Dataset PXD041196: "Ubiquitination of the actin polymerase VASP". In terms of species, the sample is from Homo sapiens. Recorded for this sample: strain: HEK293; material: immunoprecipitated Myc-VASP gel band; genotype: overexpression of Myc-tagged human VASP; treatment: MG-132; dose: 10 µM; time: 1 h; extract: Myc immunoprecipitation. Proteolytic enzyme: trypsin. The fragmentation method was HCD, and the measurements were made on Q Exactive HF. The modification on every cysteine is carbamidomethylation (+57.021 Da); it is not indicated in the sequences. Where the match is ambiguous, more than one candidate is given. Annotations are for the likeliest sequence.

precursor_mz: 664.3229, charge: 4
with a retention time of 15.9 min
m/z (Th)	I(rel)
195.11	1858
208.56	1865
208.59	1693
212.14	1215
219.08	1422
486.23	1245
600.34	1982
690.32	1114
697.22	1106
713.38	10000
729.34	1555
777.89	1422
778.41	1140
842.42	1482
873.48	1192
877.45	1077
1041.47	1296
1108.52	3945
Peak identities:
600.34 → y11^2
713.38 → y13^2
777.89 → y14^2
842.42 → y15^2
729.34 → b7
486.23 → b9^2
Candidates:
#1 TPKDESANQEEPEARVPAQSESVR (60%)
Neutral mass: 2653.262 Da